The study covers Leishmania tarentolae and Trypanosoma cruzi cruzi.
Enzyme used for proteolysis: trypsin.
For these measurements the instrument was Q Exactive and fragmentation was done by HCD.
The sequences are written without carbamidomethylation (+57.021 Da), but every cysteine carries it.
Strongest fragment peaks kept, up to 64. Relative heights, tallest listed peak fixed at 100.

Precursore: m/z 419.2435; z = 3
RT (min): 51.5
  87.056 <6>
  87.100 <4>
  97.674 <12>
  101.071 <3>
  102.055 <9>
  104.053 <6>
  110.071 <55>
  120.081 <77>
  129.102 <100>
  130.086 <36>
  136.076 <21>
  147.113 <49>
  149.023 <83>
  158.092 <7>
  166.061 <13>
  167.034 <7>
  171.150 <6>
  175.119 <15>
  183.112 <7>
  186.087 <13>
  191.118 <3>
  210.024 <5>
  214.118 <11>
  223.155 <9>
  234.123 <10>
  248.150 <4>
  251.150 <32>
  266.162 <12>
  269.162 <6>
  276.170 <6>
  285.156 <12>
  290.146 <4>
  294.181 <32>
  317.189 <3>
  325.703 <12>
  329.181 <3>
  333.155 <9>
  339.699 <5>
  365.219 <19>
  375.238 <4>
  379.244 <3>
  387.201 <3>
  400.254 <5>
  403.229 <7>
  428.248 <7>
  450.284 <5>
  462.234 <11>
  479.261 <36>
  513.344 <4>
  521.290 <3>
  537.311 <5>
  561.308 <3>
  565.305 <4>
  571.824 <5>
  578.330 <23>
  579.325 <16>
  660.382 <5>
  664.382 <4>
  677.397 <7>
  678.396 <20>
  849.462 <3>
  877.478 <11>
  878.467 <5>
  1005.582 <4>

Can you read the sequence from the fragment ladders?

Since the precursor at m/z 419.2435 has charge 3+, its neutral mass is 1254.709 Da.

Beginning at water plus a proton (19.018), read the y ions from the C-terminus:
y1 147.113: +128.095 = K
y2 294.181: +147.068 = F
y3 365.219: +71.038 = A
y4 479.261: +114.042 = N
y5 578.330: +99.069 = V
y6 677.397: +99.067 = V
y8 877.478: +200.081 = a gap, perhaps A + E
y9 1005.582: +128.104 = K
From the last y ion up to MH+: 250.13 = a gap, perhaps H + L/I

Starting from a proton (1.007), the b series reads from the N-terminus:
b2 251.150: +250.143 = a gap, perhaps H + L/I
b3 379.244: +128.094 = K
b4 450.284: +71.040 = A
b5 579.325: +129.041 = E
b6 678.396: +99.071 = V

What the steps support is {250.143}KAEVVNAFK; they leave the rest open.

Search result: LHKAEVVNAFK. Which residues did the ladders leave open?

250.143 Da is LH, whose residues add up to 250.143.
Whole peptide: calculated 1254.708 Da, measured 1254.709.

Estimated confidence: very high, 99%
Fragment assignments:
147.113	y1
294.181	y2
365.219	y3
183.112	y3²⁺
479.261	y4
578.330	y5
677.397	y6
877.478	y8
1005.582	y9
571.824	y10²⁺
251.150	b2
379.244	b3
450.284	b4
579.325	b5
678.396	b6
339.699	b6²⁺
129.102	y1-H2O
130.086	y1-NH3
276.170	y2-H2O
462.234	y4-NH3
561.308	b5-H2O
660.382	b6-H2O
223.155	a2
158.092	NA-CO internal
186.087	NA internal
214.118	VN internal
266.162	HK internal
285.156	VNA internal
329.181	KAE internal
333.155	NAF internal
428.248	KAEV internal
87.056	immonium N
102.055	immonium E
110.071	immonium H
120.081	immonium F